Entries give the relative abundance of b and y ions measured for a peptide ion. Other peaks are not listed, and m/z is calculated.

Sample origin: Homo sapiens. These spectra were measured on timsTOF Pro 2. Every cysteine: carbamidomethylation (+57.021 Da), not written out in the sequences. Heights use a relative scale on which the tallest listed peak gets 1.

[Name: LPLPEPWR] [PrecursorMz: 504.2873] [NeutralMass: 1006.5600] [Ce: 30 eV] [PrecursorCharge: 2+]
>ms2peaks
(458.251 0.290) (y3)
(587.294 0.368) (y4)
(684.346 1.000) (y5)
(797.430 0.066) (y6)
(894.483 0.086) (y7)

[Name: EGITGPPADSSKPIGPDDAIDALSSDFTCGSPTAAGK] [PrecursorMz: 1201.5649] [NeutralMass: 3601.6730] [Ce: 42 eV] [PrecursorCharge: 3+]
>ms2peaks
(275.171 1.000) (y3)
(458.225 0.698) (b5)
(544.309 0.887) (y6)
(631.341 0.396) (y7)
(838.394 0.981) (b9)
(848.393 0.604) (y9)
(899.420 0.226) (y18++)
(1017.487 0.490) (b21++)
(1053.005 0.887) (b22++)
(1109.547 0.698) (b23++)
(1127.002 0.434) (y23++)
(1153.063 0.509) (b24++)
(1196.579 0.509) (b25++)
(1232.071 0.453) (y25++)
(1339.634 0.189) (y27++)
(1350.690 0.528) (b14)
(1385.600 0.208) (y14)
(1440.664 0.453) (y29++)
(1498.684 0.434) (y15)
(1530.193 0.528) (b31++)
(1573.235 0.906) (y32++)

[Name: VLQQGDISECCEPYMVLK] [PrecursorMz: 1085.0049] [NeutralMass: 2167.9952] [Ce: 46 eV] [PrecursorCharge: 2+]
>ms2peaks
(260.197 0.616) (y2)
(341.218 0.364) (b3)
(359.265 0.505) (y3)
(469.277 0.657) (b4)
(490.306 0.434) (y4)
(641.325 0.636) (b6)
(653.369 0.354) (y5)
(750.422 0.273) (y6)
(754.409 0.556) (b7)
(841.441 0.374) (b8)
(879.464 0.344) (y7)
(970.484 0.212) (b9)
(1039.495 0.333) (y8)
(1130.515 0.404) (b10)
(1199.526 0.717) (y9)
(1290.545 0.131) (b11)
(1328.568 0.101) (y10)
(1415.600 1.000) (y11)
(1419.588 0.111) (b12)
(1643.711 0.505) (y13)
(1679.704 0.606) (b14)

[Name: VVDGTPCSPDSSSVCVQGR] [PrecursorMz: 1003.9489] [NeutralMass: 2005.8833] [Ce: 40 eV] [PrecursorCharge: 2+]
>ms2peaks
(360.199 0.270) (y3)
(459.267 0.270) (y4)
(472.240 1.000) (b5)
(569.293 0.112) (b6)
(619.298 0.674) (y5)
(718.366 0.135) (y6)
(729.324 0.416) (b7)
(805.398 0.225) (y7)
(816.356 0.562) (b8)
(892.431 0.641) (y8)
(979.463 0.270) (y9)
(1115.467 0.551) (b11)
(1191.542 0.112) (y11)
(1202.499 0.315) (b12)
(1278.574 0.674) (y12)
(1438.605 0.360) (y13)
(1535.658 0.641) (y14)
(1647.699 0.303) (b16)

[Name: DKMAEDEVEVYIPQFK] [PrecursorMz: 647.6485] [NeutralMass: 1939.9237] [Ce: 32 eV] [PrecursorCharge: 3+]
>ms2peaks
(244.129 0.205) (b2)
(294.181 0.136) (y2)
(375.170 0.290) (b3)
(422.240 0.148) (y3)
(446.207 0.062) (b4)
(519.293 1.000) (y4)
(524.219 0.295) (b9++)
(573.753 0.131) (b10++)
(575.249 0.244) (b5)
(632.377 0.398) (y5)
(690.276 0.528) (b6)
(795.440 0.392) (y6)
(819.319 0.199) (b7)
(849.408 0.165) (y14++)
(894.508 0.312) (y7)
(1023.551 0.290) (y8)
(1047.430 0.420) (b9)
(1146.498 0.341) (b10)
(1309.562 0.278) (b11)

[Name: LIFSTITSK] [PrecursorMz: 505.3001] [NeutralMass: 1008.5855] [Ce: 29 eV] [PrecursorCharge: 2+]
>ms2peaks
(335.193 0.504) (y3)
(448.277 0.739) (y4)
(549.324 0.748) (y5)
(636.356 0.696) (y6)
(783.425 1.000) (y7)
(896.509 0.574) (y8)

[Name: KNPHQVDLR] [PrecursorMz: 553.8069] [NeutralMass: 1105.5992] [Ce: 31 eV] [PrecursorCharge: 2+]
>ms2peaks
(243.145 0.076) (b2)
(288.203 1.000) (y2)
(403.230 0.168) (y3)
(477.257 0.283) (b4)
(502.298 0.240) (y4)
(605.315 0.033) (b5)
(630.357 0.826) (y5)
(767.416 0.306) (y6)
(819.411 0.388) (b7)
(864.469 0.865) (y7)
(978.512 0.230) (y8)